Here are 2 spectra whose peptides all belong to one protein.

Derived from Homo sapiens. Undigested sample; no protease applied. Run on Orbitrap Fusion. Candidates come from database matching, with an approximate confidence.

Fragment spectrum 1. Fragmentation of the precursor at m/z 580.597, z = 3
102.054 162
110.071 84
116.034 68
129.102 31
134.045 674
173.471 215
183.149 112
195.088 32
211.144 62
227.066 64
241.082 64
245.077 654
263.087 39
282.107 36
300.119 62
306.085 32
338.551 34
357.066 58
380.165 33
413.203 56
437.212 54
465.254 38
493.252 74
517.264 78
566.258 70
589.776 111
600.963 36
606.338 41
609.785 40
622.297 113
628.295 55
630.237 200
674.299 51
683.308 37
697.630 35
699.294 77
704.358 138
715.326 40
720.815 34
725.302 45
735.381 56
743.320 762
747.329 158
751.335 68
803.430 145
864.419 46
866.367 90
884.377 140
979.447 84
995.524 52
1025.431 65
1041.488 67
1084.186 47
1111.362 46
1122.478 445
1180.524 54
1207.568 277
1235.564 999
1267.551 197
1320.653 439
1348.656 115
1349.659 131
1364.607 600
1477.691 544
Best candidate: LPSDSQDLGQHGLEED [confident]
Peak labels: imm E at 102.05, imm H at 110.07, y1-H2O at 116.03, y1 at 134.05, a2 at 183.15, internal-HG at 195.09, b2 at 211.14, y2-H2O at 245.08, y2 at 263.09, internal-PSD-H2O at 282.11, internal-PSD at 300.12, internal-GQHG at 380.17, b4 at 413.20, internal-HGLE at 437.21, b11(2+) at 589.78, b6 at 628.30, internal-PSDSQD at 630.24, y6 at 699.29, a7 at 715.33, b7 at 743.32, y8-H2O at 866.37, y8 at 884.38, y9-H2O at 979.45, b10 at 1041.49, a12 at 1207.57, b12 at 1235.56, a13 at 1320.65, b13 at 1348.66, b13 iso1 at 1349.66, b14 at 1477.69

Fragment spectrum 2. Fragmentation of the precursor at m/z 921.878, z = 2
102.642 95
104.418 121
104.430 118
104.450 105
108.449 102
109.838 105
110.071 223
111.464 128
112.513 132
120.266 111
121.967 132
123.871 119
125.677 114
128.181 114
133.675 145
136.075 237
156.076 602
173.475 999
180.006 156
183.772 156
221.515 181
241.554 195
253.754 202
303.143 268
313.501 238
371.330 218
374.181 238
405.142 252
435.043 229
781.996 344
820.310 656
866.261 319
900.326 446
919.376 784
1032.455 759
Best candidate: M[Oxidation]EQDYQLVDESDAFH [confident]
Peak labels: imm H at 110.07, imm Y at 136.08, y1 at 156.08, y2 at 303.14, y3 at 374.18, b3 at 405.14, y7 at 820.31, y8 at 919.38, y9 at 1032.46

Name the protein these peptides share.
Serglycin (SRGN, P10124).

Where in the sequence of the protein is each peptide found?
MEQDYQLVDESDAFH (116-130), LPSDSQDLGQHGLEED (140-155).

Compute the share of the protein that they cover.
Covered: 31 of 158 residues = 20%.